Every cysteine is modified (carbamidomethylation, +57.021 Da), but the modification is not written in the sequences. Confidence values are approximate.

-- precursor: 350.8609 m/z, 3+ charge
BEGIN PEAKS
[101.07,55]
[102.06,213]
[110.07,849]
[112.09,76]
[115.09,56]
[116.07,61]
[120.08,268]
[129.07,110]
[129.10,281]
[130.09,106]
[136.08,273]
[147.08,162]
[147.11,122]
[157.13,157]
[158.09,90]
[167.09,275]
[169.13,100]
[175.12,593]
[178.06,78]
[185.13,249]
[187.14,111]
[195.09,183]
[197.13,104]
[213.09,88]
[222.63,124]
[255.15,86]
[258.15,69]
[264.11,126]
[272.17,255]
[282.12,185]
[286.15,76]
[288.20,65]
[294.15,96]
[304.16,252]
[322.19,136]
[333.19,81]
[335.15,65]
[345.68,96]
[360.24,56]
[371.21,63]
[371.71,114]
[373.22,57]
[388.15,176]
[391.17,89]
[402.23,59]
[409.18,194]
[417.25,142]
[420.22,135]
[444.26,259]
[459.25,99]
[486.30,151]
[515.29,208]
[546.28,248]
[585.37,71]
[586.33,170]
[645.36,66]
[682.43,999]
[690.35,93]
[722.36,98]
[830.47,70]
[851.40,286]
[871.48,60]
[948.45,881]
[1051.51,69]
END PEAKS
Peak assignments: 175.12 y1; 272.17 y2; 373.22 y3; 486.30 y4; 585.37 y5; 682.43 y6; 158.09 y1-17; 255.15 y2-17; 147.08 a2; 264.11 SGH-18 internal; 282.12 SGH internal; 110.07 imm. H; 112.09 imm. R-17
Ranked matches:
  SSGHPVLTPR 0.99
Mods: none | Chemical formula: C45H75N15O14 | Bonds covered: 6 of 9 | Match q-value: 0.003 | Source protein: Centromere protein J C-terminal domain-containing protein (Tb11.02.0810, Q386I1) | Residues the ladder does not order: S1-H4

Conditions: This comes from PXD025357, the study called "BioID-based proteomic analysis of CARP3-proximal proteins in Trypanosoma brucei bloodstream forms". Sampled organism(s): Trypanosoma brucei. Enzyme: trypsin. What were the spectra measured on? Q Exactive. The software merged each recognised isotope cluster into one peak at charge 1.